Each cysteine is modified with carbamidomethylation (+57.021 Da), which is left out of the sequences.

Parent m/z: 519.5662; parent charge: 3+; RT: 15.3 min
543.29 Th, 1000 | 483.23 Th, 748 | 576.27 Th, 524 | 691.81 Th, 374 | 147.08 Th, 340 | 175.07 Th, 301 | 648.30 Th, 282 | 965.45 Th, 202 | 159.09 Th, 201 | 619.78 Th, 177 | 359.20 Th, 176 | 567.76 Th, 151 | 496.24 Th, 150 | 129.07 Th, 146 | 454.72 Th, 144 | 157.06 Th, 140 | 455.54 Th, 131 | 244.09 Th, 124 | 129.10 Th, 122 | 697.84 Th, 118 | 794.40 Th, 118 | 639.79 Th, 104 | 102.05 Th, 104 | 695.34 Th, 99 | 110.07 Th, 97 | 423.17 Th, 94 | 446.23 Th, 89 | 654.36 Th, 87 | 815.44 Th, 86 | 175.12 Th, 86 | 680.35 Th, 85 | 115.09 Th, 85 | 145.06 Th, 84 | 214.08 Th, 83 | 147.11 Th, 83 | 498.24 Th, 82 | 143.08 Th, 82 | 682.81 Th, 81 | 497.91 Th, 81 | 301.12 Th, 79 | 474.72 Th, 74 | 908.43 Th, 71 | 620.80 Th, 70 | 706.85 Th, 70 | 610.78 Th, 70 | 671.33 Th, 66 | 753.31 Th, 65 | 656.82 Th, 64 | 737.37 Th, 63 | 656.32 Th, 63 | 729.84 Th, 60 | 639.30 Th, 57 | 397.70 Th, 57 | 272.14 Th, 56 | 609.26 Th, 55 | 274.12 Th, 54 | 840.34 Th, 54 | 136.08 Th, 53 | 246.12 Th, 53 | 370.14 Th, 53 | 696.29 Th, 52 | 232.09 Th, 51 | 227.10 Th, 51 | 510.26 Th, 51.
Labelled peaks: {"175.12": "y1", "359.20": "y3", "446.23": "y4", "543.29": "y5", "272.14": "y5++", "680.35": "y6", "737.37": "y7", "794.40": "y8", "397.70": "y8++", "908.43": "y9", "454.72": "y9++", "965.45": "y10", "483.23": "y10++", "576.27": "y11++", "619.78": "y12++", "648.30": "y13++", "691.81": "y14++", "175.07": "b2", "474.72": "y10-NH3++", "567.76": "y11-NH3++", "610.78": "y12-H2O++", "639.30": "y13-H2O++", "639.79": "y13-NH3++", "682.81": "y14-H2O++", "157.06": "b2-H2O", "244.09": "b3-H2O", "301.12": "b4-H2O", "147.08": "a2", "145.06": "int SG", "214.08": "int SSG-H2O", "232.09": "int SSG", "246.12": "int SW-CO", "274.12": "int SW", "110.07": "immonium H", "159.09": "immonium W"}
ID: SSSGSWGNGGHPSPSR
Estimated probability: 0.99
Calculated mass: 1555.6764 Da | Explained intensity: 73% | Bond coverage: 13 of 15 | Precursor neutral mass: 1555.677 Da | Order not shown by the fragments: P14-S15

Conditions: Fragmented using HCD. These are synthetic peptides, not a digest.